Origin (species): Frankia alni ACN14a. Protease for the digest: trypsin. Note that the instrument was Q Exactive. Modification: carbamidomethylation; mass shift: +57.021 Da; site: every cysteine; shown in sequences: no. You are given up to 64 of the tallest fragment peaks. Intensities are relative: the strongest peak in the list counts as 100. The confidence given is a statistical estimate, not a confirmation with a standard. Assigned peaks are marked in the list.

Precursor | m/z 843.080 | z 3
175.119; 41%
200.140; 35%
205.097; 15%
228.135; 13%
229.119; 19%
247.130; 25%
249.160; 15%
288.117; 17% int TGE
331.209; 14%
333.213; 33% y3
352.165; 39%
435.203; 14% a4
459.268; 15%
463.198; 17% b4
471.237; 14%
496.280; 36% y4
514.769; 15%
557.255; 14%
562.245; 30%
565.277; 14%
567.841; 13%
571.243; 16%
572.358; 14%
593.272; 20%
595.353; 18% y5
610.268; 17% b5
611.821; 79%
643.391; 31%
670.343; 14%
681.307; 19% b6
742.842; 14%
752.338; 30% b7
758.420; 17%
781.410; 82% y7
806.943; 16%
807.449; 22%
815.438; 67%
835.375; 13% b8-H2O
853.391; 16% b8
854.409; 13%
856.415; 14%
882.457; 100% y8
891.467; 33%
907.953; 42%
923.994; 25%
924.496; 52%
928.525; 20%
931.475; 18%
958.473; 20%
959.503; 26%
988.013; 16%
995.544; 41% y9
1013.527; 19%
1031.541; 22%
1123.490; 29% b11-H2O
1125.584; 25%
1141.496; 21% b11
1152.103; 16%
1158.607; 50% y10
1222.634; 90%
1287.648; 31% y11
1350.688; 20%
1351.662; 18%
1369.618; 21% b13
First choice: SPMFFAATSNSVEYLTGEVYSVK
Chance of being right: 90%
Chemical formula: C115H171N25O37S
Calculated mass: 2526.1988 Da
Bond coverage: 14 of 22
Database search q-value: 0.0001
Species: Frankia alni
Precursor neutral mass: 2526.218 Da
Residues the ladder does not order: S1-F4, S9-S11, G17-E18, S21-K23